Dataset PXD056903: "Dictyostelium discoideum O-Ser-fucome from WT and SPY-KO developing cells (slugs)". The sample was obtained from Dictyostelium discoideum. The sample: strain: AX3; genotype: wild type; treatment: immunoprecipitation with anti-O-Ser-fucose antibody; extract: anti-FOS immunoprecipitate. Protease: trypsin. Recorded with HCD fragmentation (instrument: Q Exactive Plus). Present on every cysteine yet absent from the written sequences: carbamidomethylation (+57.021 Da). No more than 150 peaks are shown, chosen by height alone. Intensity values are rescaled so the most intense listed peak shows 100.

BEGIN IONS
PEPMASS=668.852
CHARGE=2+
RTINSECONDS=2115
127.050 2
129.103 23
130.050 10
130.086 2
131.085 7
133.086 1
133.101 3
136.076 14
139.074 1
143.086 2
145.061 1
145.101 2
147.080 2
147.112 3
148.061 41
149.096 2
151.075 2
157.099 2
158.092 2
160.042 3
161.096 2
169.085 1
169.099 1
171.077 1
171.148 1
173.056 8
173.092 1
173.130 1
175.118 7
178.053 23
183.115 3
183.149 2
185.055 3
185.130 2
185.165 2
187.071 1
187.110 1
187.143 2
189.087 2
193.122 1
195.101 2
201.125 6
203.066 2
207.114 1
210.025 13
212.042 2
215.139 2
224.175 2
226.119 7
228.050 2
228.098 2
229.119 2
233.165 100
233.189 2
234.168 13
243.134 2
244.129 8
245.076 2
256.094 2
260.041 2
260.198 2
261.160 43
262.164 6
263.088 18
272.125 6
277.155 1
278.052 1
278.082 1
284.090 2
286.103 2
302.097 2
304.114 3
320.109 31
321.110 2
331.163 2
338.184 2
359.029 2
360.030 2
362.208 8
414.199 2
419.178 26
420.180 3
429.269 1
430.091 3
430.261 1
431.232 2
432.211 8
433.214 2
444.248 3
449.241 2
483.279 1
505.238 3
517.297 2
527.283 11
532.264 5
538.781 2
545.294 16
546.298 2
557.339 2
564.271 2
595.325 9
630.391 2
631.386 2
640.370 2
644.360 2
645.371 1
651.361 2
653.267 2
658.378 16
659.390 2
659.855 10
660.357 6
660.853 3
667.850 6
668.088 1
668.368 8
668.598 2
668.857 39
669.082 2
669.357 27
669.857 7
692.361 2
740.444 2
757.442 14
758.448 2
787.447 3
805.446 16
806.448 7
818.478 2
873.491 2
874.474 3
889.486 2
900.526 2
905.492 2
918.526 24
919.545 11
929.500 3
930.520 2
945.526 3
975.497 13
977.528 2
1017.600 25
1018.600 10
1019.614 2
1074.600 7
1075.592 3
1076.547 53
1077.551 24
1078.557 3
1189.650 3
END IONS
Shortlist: {"FITSDKIIVGDE": "confident, 99%"}
Modified residues: none; Formula: C60H97N13O21; Calculated monoisotopic mass: 1335.6922 Da; Bonds covered: 10 of 11; Protein's organism: Dictyostelium discoideum; Neutral mass: 1335.689 Da
Annotation:
129.103	int VG-CO
130.050	y1-H2O
145.061	int GD-CO
148.061	y1
157.099	int VG
171.077	int TS-H2O
173.056	int GD
185.055	int SD-H2O
187.143	int IT-CO
189.087	int TS
203.066	int SD
215.139	int IT
233.165	a2
234.168	a2 13C
244.129	int DK
245.076	y2-H2O
261.160	b2
262.164	b2 13C
263.088	y2
272.125	int VGD
286.103	int TSD-H2O
302.097	y3-H2O
304.114	int TSD
320.109	y3
321.110	y3 13C
331.163	int SDK
362.208	b3
419.178	y4
420.180	y4 13C
431.232	b4-H2O
432.211	int TSDK
433.214	int TSDK 13C
444.248	int SDKI
449.241	b4
532.264	y5
538.781	y10²⁺
564.271	b5
595.325	b11²⁺
659.855	precursor-H2O²⁺
660.357	precursor-H2O²⁺ 13C
660.853	precursor-H2O²⁺ 13C2
668.857	precursor²⁺
669.357	precursor²⁺ 13C
669.857	precursor²⁺ 13C2
692.361	b6
805.446	b7
806.448	b7 13C
900.526	b8-H2O
918.526	b8
975.497	y9
1017.600	b9
1018.600	b9 13C
1076.547	y10
1077.551	y10 13C
1078.557	y10 13C2
1189.650	b11